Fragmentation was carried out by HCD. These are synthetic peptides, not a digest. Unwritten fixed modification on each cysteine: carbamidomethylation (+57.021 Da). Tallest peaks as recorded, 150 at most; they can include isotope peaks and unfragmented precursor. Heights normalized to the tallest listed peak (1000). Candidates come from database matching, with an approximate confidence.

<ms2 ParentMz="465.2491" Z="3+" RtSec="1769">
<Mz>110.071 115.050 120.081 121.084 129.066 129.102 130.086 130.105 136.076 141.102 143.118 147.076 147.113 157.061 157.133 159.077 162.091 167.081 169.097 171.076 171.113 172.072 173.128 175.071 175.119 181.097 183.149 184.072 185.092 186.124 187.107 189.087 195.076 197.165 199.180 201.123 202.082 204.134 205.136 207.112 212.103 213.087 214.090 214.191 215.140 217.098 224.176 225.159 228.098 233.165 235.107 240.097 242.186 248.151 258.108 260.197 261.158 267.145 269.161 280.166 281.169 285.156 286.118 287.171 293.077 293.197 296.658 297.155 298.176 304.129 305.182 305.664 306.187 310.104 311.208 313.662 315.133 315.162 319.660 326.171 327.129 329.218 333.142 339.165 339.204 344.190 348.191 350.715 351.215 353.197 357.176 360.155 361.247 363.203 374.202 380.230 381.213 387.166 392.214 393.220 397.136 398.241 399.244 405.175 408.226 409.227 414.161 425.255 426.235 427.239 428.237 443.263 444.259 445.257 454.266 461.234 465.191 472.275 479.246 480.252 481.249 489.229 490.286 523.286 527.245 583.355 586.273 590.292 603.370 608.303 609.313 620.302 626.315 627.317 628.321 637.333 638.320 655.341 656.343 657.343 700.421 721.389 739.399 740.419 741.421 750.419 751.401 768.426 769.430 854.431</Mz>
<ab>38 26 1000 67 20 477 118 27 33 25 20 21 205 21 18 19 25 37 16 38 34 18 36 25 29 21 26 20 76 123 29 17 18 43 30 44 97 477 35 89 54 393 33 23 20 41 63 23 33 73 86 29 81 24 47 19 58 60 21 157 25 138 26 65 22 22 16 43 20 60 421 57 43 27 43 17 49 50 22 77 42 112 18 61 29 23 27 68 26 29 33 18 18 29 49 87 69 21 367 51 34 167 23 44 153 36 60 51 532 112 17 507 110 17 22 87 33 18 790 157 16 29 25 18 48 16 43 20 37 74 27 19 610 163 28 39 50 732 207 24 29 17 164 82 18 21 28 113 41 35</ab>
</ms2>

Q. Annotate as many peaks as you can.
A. 147.113: y1+, 204.134: y2+, 305.182: y3+, 392.214: y4+, 479.246: y5+, 626.315: y6+, 313.662: y6++, 739.399: y7+, 854.431: y8+, 242.186: b2+, 329.218: b3+, 443.263: b4+, 655.341: b6+, 768.426: b7+, 129.102: y1-H2O+, 130.086: y1-NH3+, 186.124: y2-H2O+, 187.107: y2-NH3+, 287.171: y3-H2O+, 374.202: y4-H2O+, 461.234: y5-H2O+, 608.303: y6-H2O+, 721.389: y7-H2O+, 224.176: b2-H2O+, 225.159: b2-NH3+, 311.208: b3-H2O+, 425.255: b4-H2O+, 426.235: b4-NH3+, 523.286: b5-NH3+, 637.333: b6-H2O+, 638.320: b6-NH3+, 319.660: b6-NH3++, 750.419: b7-H2O+, 751.401: b7-NH3+, 214.191: a2+, 147.076: int SS-CO, 157.061: int SS-H2O, 159.077: int TG, 171.076: int ST-H2O, 173.128: int LS-CO, 175.071: int SS, 184.072: int SN-H2O, 185.092: int PD-CO, 189.087: int ST, 201.123: int LS, 202.082: int SN, 207.112: int FS-CO, 212.103: int NP, 213.087: int PD, 217.098: int FS-H2O, 233.165: int IF-CO, 235.107: int FS, 261.158: int IF, 326.171: int PDI, 327.129: int NPD, 333.142: int SSTG, 348.191: int IFS, 414.161: int SNPD, 120.081: immonium F, 121.084: immonium F iso1, 130.105: y1-H2O+ iso1, 205.136: y2+ iso1, 214.090: int PD iso1, 306.187: y3+ iso1, 393.220: y4+ iso1, 427.239: b4-NH3+ iso1, 480.252: y5+ iso1, 627.317: y6+ iso1, 628.321: y6+ iso2, 656.343: b6+ iso1, 657.343: b6+ iso2, 769.430: b7+ iso1

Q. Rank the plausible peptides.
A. KLSNPDIFSSTGK (confidence 0.99)

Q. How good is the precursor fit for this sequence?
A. With a calculated m/z of 465.2489, the error comes to +0.4 ppm.